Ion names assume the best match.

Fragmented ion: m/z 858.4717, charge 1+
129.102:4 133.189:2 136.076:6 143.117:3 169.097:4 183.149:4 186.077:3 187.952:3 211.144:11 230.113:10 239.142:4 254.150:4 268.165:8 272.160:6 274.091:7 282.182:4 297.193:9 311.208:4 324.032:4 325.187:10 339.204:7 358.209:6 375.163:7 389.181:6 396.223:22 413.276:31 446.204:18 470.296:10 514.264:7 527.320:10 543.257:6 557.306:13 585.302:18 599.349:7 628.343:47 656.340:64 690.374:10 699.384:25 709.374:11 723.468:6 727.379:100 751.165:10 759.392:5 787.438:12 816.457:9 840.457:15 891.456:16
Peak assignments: 413.276 is y4; 470.296 is y5; 527.320 is y6; 690.374 is y7; 787.438 is y8; 169.097 is b2; 389.181 is b4; 446.204 is b5; 543.257 is b6; 656.340 is b7; 727.379 is b8; 709.374 is b8-H2O; 628.343 is a7; 699.384 is a8; 840.457 is precursor-H2O; 183.149 is int. PI-CO; 211.144 is int. PI; 268.165 is int. GPI; 282.182 is int. PIA; 325.187 is int. GGPI; 339.204 is int. GPIA; 585.302 is int. PYGGPI; 136.076 is imm Y
ID: APYGGPIAL
Estimated confidence: secure
Modifications: none
Formula: C41H63N9O11
Matched intensity: 72%
Cleavages seen: 8 of 8
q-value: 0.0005
From protein: Vacuolar protein sorting-associated protein 16 homolog (VPS16, Q9H269)
Observed mass: 857.464 Da

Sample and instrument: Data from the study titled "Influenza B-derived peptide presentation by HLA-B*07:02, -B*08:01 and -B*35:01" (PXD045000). Organism: Homo sapiens. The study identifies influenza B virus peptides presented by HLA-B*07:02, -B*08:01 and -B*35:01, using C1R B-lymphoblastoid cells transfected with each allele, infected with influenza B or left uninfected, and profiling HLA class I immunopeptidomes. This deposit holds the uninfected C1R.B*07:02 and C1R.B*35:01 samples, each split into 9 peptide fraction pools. Conditions of this sample: strain: C1R.B*07:02; material: B-lymphoblastoid cells; genotype: transfected with HLA-B*07:02; treatment: uninfected; extract: HLA class I peptides immunopurified with W6/32 antibody; fraction: pool 2. Protease digestion: not performed. Measured on Q Exactive.